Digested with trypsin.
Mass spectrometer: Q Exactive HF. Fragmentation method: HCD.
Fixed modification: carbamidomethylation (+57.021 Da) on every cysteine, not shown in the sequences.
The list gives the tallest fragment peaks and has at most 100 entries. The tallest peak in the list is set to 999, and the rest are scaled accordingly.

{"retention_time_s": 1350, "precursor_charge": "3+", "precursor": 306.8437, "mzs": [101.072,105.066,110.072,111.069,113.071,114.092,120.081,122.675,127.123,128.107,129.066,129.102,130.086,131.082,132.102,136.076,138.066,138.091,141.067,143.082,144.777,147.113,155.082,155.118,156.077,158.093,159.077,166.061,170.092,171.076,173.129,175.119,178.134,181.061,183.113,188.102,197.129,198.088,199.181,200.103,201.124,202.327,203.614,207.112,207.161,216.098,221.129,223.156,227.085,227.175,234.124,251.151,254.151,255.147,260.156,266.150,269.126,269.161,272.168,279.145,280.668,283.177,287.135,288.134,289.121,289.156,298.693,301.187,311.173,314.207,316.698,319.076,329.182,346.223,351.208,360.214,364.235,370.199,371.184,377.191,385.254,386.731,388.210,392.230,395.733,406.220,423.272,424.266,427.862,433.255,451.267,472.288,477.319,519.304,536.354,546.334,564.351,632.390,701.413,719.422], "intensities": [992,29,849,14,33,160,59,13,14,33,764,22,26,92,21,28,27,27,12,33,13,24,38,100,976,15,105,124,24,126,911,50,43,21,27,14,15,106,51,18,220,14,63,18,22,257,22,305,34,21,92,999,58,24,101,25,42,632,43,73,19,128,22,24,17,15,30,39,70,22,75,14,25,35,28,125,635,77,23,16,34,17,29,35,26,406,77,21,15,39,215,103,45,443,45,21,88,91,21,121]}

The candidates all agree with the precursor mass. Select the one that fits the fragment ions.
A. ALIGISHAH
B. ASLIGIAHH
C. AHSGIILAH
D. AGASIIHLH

Answer: D (AGASIIHLH).

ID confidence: 0.99
Peaks accounted for:
| m/z | ion |
|---|---|
| 101.072 | a2 |
| 110.072 | Imm-H |
| 129.066 | b2 |
| 131.082 | int AS-CO |
| 138.066 | y1-H2O |
| 141.067 | int AS-H2O |
| 156.077 | y1 |
| 159.077 | int AS |
| 173.129 | int SI-CO |
| 183.113 | int SI-H2O |
| 198.088 | int GAS-H2O |
| 199.181 | int II-CO |
| 200.103 | b3 |
| 201.124 | int SI |
| 203.614 | y3++ |
| 216.098 | int GAS |
| 227.175 | int II |
| 251.151 | y2-H2O |
| 260.156 | y4++ |
| 269.126 | b4-H2O |
| 269.161 | y2 |
| 287.135 | b4 |
| 314.207 | int SII |
| 316.698 | y5++ |
| 329.182 | int GASI |
| 351.208 | y6-H2O++ |
| 360.214 | y6++ |
| 364.235 | int IIH |
| 386.731 | y7-H2O++ |
| 388.210 | y3-H2O |
| 395.733 | y7++ |
| 406.220 | y3 |
| 451.267 | int SIIH |
| 477.319 | int IIHL |
| 519.304 | y4 |
| 632.390 | y5 |
| 701.413 | y6-H2O |
| 719.422 | y6 |